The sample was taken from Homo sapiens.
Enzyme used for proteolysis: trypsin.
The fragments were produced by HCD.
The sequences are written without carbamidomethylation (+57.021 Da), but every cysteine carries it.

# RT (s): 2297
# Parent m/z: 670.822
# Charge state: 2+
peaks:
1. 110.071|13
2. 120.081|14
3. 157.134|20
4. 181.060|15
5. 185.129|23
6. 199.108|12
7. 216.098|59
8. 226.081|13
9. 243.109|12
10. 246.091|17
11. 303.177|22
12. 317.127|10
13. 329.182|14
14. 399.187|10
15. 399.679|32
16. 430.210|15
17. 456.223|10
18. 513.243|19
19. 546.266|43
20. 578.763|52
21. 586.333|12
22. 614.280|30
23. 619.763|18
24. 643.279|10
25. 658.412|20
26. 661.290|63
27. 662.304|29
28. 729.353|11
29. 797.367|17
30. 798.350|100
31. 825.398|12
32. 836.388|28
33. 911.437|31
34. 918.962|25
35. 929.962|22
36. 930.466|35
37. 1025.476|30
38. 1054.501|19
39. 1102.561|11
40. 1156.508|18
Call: ALMNLHN[+0.9840]NEAGR, probability 0.98
Elemental formula: C54H89N19O19S; Calculated mass: 1339.6303 Da; Intensity explained: 57%; Backbone bonds with an ion: 7 of 11; Source protein: Protein Wnt-4 (WNT4, P56705); Protein positions: 184-195; Species: Homo sapiens; Measured neutral mass: 1339.629 Da; Residues whose order the peaks leave open: A1-L2, N8-E9, A10-R12
Assigned peaks:
303.177: y3+
546.266: y5+
661.290: y6+
798.350: y7+
399.679: y7++
911.437: y8+
456.223: y8++
1025.476: y9+
513.243: y9++
1156.508: y10+
578.763: y10++
185.129: b2+
430.210: b4+
643.279: y6-H2O+
157.134: a2+
662.304: prec-NH3++
246.091: int MN
110.071: immonium H